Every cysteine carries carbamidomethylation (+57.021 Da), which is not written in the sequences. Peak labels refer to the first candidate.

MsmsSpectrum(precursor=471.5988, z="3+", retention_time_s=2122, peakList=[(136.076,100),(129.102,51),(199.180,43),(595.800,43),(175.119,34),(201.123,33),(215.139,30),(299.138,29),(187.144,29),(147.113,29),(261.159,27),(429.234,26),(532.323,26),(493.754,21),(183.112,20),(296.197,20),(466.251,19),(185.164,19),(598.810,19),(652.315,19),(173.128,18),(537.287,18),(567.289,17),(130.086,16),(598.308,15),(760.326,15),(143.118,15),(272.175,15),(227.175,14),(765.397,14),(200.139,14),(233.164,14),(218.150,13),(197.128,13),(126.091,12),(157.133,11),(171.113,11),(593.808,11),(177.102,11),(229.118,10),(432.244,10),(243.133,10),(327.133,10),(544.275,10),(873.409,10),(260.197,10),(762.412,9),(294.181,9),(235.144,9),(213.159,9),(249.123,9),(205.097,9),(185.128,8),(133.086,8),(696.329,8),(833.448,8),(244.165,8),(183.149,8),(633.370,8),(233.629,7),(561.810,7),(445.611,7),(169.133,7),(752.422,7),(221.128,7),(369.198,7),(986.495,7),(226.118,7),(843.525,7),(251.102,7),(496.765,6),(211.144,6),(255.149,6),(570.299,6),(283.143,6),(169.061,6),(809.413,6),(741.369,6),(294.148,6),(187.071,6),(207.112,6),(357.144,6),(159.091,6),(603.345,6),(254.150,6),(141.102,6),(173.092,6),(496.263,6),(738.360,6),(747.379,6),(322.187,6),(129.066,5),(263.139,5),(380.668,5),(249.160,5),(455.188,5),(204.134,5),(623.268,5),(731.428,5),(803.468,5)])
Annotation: 129.102 is y1-H2O | 130.086 is y1-NH3 | 147.113 is y1 | 199.180 is a2 | 200.139 is y2-H2O | 201.123 is y2-NH3 | 218.150 is y2 | 227.175 is b2 | 380.668 is y6++ | 493.754 is y8++ | 544.275 is y9++ | 561.810 is y10-CH4SO++ | 593.808 is y10++ | 623.268 is y5 | 696.329 is y6-CH4SO | 760.326 is y6 | 809.413 is y7-CH4SO | 873.409 is y7 | 986.495 is y8
Interpretation: ILVTLLHEM[Oxidation]EAK - 99%
Modifications: oxidation on M9; Molecular formula: C63H109N15O19S; Calculated monoisotopic mass: 1411.7745 Da; Backbone bonds with an ion: 8 of 11; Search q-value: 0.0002; Order taken from the database: E8-E10

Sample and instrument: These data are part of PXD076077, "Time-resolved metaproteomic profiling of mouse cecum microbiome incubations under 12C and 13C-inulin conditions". Digestion of the proteins employed trypsin. Spectra were acquired by HCD fragmentation; the instrument was Orbitrap Fusion.